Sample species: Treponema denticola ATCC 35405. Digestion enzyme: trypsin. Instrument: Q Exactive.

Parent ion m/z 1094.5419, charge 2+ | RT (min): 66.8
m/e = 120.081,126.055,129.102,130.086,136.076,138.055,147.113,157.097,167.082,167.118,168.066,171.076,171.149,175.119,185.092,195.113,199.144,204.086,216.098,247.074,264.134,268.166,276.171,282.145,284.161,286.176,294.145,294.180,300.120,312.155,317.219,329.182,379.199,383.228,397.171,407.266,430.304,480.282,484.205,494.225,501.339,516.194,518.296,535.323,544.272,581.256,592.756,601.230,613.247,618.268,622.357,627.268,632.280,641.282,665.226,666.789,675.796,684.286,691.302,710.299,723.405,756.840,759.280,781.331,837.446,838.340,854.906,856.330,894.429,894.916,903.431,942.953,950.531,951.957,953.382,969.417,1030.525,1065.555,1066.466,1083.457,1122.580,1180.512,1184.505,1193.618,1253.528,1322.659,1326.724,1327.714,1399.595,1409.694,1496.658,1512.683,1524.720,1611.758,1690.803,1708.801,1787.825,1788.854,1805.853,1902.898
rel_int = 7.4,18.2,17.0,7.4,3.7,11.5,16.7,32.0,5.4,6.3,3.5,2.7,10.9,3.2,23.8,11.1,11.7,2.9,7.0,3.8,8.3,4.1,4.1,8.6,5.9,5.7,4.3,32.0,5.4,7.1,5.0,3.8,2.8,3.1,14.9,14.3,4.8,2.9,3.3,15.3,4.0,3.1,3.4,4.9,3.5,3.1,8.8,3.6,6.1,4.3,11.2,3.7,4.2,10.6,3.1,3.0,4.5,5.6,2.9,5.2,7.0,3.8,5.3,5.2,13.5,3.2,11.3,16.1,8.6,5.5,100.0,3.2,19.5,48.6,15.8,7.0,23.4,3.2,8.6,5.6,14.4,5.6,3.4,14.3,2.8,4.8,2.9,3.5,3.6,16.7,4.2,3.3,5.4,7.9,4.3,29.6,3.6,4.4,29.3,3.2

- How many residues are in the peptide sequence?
  21 residues.

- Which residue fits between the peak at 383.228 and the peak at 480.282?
  Difference 97.054, in line with proline (P) (residue mass 97.053).

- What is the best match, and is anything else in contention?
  {"VVSPPPSDSEAGDINTSQLFK": "99%"}

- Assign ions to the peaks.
  120.081 F immonium, 129.102 y1-H2O, 130.086 y1-NH3, 147.113 y1, 157.097 SP-CO internal, 167.082 SP-H2O internal, 167.118 PP-CO internal, 171.149 a2, 185.092 SP internal, 195.113 PP internal, 199.144 b2, 216.098 NT internal, 264.134 SPP-H2O internal, 268.166 b3-H2O, 276.171 y2-H2O, 282.145 SPP internal, 284.161 VSP internal, 286.176 b3, 294.180 y2, 300.120 PSD internal, 329.182 INT internal, 379.199 SPPP internal, 383.228 b4, 397.171 PPSD internal, 407.266 y3, 480.282 b5, 484.205 PPSDS internal, 494.225 PPPSD internal, 516.194 PSDSE internal, 518.296 y4-NH3, 535.323 y4, 581.256 PPPSDS internal, 613.247 PPSDSE internal, 622.357 y5, 723.405 y6, 837.446 y7, 854.906 y16 2+, 894.429 y17-H2O 2+, 894.916 y17-NH3 2+, 903.431 y17 2+, 942.953 y18-H2O 2+, 950.531 y8, 951.957 y18 2+, 1065.555 y9, 1122.580 y10, 1193.618 y11, 1322.659 y12, 1409.694 y13, 1524.720 y14, 1611.758 y15, 1690.803 y16-H2O, 1708.801 y16, 1805.853 y17, 1902.898 y18

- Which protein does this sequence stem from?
  DNA repair protein RadA (radA, Q73JX0), residues 428 to 448.

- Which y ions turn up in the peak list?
  y1, y2, y3, y4, y5, y6, y7, y8, y9, y10, y11, y12, y13, y14, y15, y16, y17 and y18.

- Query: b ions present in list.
  b2, b3, b4 and b5.

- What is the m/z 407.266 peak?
  m/z 407.266 is identified as y3, representing the last 3 residues (LFK), charge 1+.